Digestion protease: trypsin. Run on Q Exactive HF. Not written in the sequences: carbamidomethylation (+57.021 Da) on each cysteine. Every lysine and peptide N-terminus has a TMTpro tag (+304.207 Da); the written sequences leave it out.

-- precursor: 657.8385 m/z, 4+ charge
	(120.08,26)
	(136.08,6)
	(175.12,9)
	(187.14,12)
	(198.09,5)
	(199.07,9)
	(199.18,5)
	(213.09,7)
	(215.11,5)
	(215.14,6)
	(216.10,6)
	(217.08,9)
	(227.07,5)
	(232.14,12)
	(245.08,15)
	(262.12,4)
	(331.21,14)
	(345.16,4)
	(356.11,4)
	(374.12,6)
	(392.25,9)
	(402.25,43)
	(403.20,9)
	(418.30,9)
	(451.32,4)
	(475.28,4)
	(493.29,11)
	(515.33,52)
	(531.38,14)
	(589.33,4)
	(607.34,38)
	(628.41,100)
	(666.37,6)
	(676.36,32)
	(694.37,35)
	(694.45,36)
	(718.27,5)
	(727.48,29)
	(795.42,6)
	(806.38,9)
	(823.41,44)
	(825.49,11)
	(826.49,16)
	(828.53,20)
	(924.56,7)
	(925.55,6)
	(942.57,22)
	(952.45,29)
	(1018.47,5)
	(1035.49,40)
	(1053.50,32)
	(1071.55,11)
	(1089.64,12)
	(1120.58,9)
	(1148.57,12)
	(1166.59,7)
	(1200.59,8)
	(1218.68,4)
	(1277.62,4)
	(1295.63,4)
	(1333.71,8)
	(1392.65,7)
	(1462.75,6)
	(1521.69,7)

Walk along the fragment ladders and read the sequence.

The 4+ precursor at m/z 657.8385 corresponds to a neutral mass of 2627.325 Da.

The y ladder begins at 19.018 (water plus a proton) and is read from the C-terminus:
y1 175.12: +156.10 = R
y2 232.14: +57.02 = G
y3 331.21: +99.07 = V
y4 402.25: +71.04 = A
y5 515.33: +113.08 = L/I
y6 628.41: +113.08 = L/I
y7 727.48: +99.07 = V
y8 828.53: +101.05 = T
y9 942.57: +114.04 = N
y10 1089.64: +147.07 = F
y11 1218.68: +129.04 = E
y12 1333.71: +115.03 = D
y13 1462.75: +129.04 = E
Step from the final y ion to the whole peptide (MH+): 1165.58 = an unread stretch

b-ion series, N-terminus onward, starting at 1.007 (a proton):
b1 392.25: +391.24 = S with the terminal +304.21
b2 493.29: +101.04 = T
b3 607.34: +114.05 = N
b4 694.37: +87.03 = S
b5 823.41: +129.04 = E
b6 952.45: +129.04 = E
b7 1053.50: +101.05 = T
b8 1166.59: +113.09 = L/I
b9 1295.63: +129.04 = E

Peptide match STNSEETIEDEFNTVLLAVGR; calc. mass 2627.325 Da. The ladders do not distinguish L from I.

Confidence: confident, 99%
Identified fragments:
  175.12 y1
  232.14 y2
  331.21 y3
  402.25 y4
  515.33 y5
  628.41 y6
  727.48 y7
  828.53 y8
  942.57 y9
  1089.64 y10
  1218.68 y11
  1333.71 y12
  1462.75 y13
  392.25 b1
  493.29 b2
  607.34 b3
  694.37 b4
  823.41 b5
  952.45 b6
  1053.50 b7
  1166.59 b8
  1295.63 b9
  215.11 y2-NH3
  924.56 y9-H2O
  925.55 y9-NH3
  475.28 b2-H2O
  589.33 b3-H2O
  676.36 b4-H2O
  806.38 b5-NH3
  1035.49 b7-H2O
  1148.57 b8-H2O
  1277.62 b9-H2O
  1392.65 b10-H2O
  1521.69 b11-H2O
  666.37 a4
  795.42 a5
  187.14 internal-TI-CO
  198.09 internal-TN-H2O
  199.07 internal-SE-H2O
  215.14 internal-TI
  216.10 internal-TN
  217.08 internal-SE
  227.07 internal-ED-H2O
  245.08 internal-ED
  262.12 internal-FN
  356.11 internal-EDE-H2O
  374.12 internal-EDE
  120.08 immonium F